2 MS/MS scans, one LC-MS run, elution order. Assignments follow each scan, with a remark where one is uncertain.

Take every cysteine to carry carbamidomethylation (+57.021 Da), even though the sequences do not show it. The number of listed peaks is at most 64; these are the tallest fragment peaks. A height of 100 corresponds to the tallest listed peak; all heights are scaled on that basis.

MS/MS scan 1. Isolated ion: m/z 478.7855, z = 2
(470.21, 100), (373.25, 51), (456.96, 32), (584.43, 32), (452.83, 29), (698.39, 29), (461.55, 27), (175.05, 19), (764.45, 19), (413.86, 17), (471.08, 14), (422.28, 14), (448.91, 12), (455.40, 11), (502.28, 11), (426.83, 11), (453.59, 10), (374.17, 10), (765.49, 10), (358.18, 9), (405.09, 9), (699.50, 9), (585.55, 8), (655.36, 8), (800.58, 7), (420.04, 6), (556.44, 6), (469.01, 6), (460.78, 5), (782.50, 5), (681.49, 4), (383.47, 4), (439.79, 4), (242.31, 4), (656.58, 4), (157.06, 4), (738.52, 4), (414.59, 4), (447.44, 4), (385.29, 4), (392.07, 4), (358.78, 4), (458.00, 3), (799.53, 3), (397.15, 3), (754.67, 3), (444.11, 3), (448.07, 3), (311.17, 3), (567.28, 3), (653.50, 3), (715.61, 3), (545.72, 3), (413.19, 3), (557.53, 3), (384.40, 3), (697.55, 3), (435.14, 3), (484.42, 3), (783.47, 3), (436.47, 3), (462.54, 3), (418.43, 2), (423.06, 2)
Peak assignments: 175.05 y1 | 242.31 b2 | 358.18 y6^2 | 373.25 y3 | 374.17 y3 13C | 422.28 y7^2 | 455.40 b4 | 470.21 precursor-H2O^2 | 502.28 y4 | 567.28 b5-NH3 | 584.43 b5 | 585.55 b5 13C | 681.49 b6 | 698.39 y6-NH3 | 699.50 y6-NH3 13C | 764.45 b7-H2O | 782.50 b7 | 783.47 b7 13C
Call: LKGREPTR
Reliability: 75%

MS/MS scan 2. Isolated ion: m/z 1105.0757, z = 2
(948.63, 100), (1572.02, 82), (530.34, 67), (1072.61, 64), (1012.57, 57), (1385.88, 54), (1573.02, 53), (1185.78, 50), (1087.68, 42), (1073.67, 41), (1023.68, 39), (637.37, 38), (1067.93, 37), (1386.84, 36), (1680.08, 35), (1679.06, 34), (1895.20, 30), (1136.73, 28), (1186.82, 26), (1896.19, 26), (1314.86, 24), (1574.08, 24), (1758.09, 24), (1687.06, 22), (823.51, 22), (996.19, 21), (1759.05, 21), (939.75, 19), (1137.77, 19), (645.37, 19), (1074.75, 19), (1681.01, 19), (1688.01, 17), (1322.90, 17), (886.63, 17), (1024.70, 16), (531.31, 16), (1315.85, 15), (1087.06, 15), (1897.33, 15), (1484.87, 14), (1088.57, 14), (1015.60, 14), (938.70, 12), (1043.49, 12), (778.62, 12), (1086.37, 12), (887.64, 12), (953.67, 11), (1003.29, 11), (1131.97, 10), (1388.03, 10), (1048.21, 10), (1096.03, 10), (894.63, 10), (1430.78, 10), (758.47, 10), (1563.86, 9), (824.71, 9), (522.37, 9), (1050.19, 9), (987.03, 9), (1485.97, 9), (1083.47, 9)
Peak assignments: no ion series assigned
Call: not identified

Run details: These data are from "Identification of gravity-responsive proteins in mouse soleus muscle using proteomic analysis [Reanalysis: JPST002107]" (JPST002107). Taxon: Mus musculus. The protease here was trypsin. Fragment spectra were generated by CID and measured on LTQ Orbitrap Elite. Low-resolution MS/MS; allow 0.5 m/z on fragment masses.